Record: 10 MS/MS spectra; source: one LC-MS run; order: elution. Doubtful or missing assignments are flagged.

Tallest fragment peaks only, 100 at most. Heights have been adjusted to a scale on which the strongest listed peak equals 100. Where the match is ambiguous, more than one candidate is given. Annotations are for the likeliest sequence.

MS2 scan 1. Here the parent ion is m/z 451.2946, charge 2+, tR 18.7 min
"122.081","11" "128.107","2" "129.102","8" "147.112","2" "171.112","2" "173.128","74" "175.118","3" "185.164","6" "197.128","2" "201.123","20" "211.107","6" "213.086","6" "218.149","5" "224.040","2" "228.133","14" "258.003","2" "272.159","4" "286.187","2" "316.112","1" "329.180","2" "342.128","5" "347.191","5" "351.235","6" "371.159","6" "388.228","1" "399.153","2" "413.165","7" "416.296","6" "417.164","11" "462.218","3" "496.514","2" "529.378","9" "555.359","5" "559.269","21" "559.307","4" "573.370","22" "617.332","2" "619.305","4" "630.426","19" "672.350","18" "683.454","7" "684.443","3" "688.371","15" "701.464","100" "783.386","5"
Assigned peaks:
y1 +K 147.11
y3 +LR 416.30
y4 +I 529.38
y5 +T 630.43
y6 +A 701.46
y6²⁺ 351.24
b2 +TV 201.12
b3 +A 272.16
y1-H2O 129.10
y2-NH3 286.19
y6-H2O 683.45
y6-NH3 684.44
a2 173.13
internal VA 171.11
Candidate: TVATILRK
ID confidence: 0.99
PTMs: none
Probable second peptide in the scan: VQLPDEAK (2+), giving y2 218.15, b2 228.13, y3 347.19, y4 462.22, y5 559.27, y6 672.35

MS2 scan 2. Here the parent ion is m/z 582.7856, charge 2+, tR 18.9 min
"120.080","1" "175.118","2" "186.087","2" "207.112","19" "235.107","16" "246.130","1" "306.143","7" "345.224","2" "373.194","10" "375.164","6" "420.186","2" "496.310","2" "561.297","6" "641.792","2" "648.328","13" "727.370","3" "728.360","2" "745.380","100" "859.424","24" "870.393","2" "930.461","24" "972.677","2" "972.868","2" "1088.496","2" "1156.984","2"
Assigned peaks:
y1 +R 175.12
y3 +VA 345.22
y5 +SE 561.30
y6 +S 648.33
y7 +P 745.38
y7²⁺ 373.19
y8 +N 859.42
y9 +A 930.46
b2 +SF 235.11
b3 +A 306.14
b4 +N 420.19
y7-H2O 727.37
y7-NH3 728.36
a2 207.11
internal AN 186.09
Imm-F 120.08
Candidate: SFANPSSEVAR
ID confidence: 0.99
PTMs: none

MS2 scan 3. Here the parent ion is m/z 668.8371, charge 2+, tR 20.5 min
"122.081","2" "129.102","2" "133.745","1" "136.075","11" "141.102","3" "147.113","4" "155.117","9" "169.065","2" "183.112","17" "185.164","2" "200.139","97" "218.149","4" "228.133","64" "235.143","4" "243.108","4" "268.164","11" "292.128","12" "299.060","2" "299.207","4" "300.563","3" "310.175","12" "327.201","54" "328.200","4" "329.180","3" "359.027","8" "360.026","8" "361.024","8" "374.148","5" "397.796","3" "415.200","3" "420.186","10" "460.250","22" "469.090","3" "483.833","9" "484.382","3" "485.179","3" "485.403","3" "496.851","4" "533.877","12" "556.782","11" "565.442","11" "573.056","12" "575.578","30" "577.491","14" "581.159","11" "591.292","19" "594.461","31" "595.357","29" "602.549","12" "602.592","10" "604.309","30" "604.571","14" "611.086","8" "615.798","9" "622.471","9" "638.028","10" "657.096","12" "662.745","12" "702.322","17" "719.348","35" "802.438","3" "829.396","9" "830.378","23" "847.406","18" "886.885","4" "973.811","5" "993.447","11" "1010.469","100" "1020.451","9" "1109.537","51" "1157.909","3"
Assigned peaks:
y1 +K 147.11
y2 +A 218.15
y4 +NQ 460.25
y5 +M 591.29
y6 +Q 719.35
y7 +Q 847.41
y8 +Y 1010.47
y9 +V 1109.54
b2 +NL 228.13
b3 +V 327.20
y1-H2O 129.10
y3-NH3 329.18
y6-NH3 702.32
y7-NH3 830.38
y8-NH3 993.45
b3-NH3 310.18
a2 200.14
a3 299.21
internal NQ 243.11
internal YQ 292.13
internal QMN 374.15
internal YQQ 420.19
Imm-Y 136.08
Candidate: NLVYQQMNQAK
ID confidence: 0.99
PTMs: none

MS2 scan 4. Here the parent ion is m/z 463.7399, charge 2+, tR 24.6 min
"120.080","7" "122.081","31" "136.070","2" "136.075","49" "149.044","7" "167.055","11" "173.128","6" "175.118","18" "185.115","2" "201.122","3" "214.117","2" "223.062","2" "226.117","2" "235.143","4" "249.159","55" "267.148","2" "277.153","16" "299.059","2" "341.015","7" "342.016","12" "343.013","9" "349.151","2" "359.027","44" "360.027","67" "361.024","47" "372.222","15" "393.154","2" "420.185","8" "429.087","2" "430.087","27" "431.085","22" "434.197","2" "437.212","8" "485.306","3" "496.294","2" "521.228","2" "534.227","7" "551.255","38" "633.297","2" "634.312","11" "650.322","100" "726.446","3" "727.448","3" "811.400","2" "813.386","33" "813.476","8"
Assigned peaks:
y1 +R 175.12
y3 +FD 437.21
y4 +N 551.26
y5 +V 650.32
y6 +Y 813.39
b2 +LY 277.15
y3-NH3 420.19
y4-NH3 534.23
y5-NH3 633.30
a2 249.16
internal VN 214.12
Imm-F 120.08
Imm-Y 136.08
Candidate: LYVNFDR
ID confidence: 0.99
PTMs: none

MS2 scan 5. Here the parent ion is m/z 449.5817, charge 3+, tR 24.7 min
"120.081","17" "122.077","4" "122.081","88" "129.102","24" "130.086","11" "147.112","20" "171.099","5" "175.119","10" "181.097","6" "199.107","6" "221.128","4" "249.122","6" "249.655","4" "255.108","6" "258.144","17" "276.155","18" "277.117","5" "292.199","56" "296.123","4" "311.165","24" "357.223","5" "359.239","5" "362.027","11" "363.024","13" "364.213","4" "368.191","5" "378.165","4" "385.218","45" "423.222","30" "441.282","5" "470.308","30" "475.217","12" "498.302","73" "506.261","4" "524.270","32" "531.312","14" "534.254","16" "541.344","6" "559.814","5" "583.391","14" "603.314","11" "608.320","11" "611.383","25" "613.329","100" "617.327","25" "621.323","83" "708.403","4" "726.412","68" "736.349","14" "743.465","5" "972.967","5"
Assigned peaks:
y1 +K 147.11
y2 +E 276.16
y3 +F 423.22
y4 +T 524.27
y5 +P 621.32
y5²⁺ 311.17
y6 +D 736.35
y9²⁺ +RLI 559.81
y10²⁺ +D 617.33
b3 +IDR 385.22
b4 +L 498.30
b4²⁺ 249.66
b5 +I 611.38
b6 +D 726.41
y1-H2O 129.10
y1-NH3 130.09
y2-H2O 258.14
y4-H2O 506.26
y5-H2O 603.31
y10-H2O²⁺ 608.32
b3-NH3 368.19
b6-H2O 708.40
a3 357.22
a4 470.31
a5 583.39
internal PT-H2O 181.10
internal PT 199.11
internal TF-CO 221.13
internal TF 249.12
internal FE 277.12
internal TFE 378.17
internal PTFE 475.22
Imm-F 120.08
Candidate: IDRLIDPTFEK
ID confidence: 0.99
PTMs: none

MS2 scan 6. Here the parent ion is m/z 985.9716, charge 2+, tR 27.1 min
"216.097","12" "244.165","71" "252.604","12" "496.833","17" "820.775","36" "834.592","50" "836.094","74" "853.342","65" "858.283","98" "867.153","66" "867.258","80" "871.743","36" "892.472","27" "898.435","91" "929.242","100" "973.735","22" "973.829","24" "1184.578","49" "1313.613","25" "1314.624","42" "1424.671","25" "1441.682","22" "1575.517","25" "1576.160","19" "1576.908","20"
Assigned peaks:
y2 +PK 244.17
y8 892.47
y10 +YE 1184.58
y11 +E 1313.61
y12 +Q 1441.68
b2 +SQ 216.10
Candidate: SQSNIQEYESGDYLLPK
ID confidence: 0.90
PTMs: none

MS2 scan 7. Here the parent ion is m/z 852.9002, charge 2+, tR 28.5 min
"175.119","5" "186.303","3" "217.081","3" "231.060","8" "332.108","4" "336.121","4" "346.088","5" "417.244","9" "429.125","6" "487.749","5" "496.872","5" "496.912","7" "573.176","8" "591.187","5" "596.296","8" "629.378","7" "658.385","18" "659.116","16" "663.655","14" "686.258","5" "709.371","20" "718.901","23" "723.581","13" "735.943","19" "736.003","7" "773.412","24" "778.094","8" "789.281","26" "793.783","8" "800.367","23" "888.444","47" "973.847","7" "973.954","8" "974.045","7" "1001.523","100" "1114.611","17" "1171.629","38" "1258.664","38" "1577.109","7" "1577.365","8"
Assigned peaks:
y1 +R 175.12
y3 +LE 417.24
y5 +QI 658.39
y6 +D 773.41
y7 +D 888.44
y8 +L 1001.52
y9 +I 1114.61
y10 +G 1171.63
y11 +S 1258.66
b2 +DD 231.06
b3 +D 346.09
b6 +TSG 591.19
b4-H2O 429.13
b6-H2O 573.18
b7-H2O 686.26
internal DT 217.08
internal DDT 332.11
Candidate: DDDTSGILDDQILER
ID confidence: 0.99
PTMs: none

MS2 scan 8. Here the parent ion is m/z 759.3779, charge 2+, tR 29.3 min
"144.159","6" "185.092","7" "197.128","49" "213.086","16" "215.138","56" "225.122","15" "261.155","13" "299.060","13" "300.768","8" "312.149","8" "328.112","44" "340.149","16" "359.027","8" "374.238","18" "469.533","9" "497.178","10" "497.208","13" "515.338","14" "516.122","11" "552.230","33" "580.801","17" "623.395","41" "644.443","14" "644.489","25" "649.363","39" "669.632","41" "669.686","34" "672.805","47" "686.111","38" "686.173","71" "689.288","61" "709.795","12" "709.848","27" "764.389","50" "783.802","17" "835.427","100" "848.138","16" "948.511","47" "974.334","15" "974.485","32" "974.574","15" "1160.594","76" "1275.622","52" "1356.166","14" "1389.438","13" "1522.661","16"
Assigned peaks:
y2 +NK 261.16
y3 +L 374.24
y5 +FQ 649.36
y6 +D 764.39
y7 +A 835.43
y8 +L 948.51
y10 +PD 1160.59
y10²⁺ 580.80
y11 +D 1275.62
b2-H2O 225.12
b3-H2O 340.15
b5-H2O 552.23
a2 215.14
internal DP-CO 185.09
internal DP 213.09
internal DPD 328.11
Candidate: EIDPDLADFQLNK
ID confidence: 0.99
PTMs: none

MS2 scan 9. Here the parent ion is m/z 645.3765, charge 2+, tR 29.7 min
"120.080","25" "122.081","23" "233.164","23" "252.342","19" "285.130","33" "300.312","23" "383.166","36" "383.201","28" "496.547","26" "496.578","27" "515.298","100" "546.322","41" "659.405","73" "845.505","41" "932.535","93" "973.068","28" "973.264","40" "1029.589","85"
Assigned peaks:
y5 546.32
y6 +L 659.41
y8 +SV 845.51
y9 +S 932.54
y10 +P 1029.59
y10²⁺ 515.30
a2 233.16
Imm-F 120.08
Candidate: IFPSSVLAQSIK
ID confidence: 0.90
PTMs: none

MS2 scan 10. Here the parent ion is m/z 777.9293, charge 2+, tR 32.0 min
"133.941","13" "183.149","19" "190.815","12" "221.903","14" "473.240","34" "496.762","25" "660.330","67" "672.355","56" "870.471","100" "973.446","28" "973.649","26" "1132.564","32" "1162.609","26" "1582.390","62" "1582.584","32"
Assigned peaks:
y6 660.33
y8 +PI 870.47
y10 +FD 1132.56
internal PIFD 473.24
Candidate: LVPIFDPIPQNSSK
ID confidence: 0.60

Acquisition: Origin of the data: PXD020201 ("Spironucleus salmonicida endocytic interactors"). The sample was taken from Spironucleus salmonicida. Experimental condition: extract: native anti-HA co-immunoprecipitation eluate. The protease used was trypsin. Acquisition was done on Orbitrap Fusion Lumos.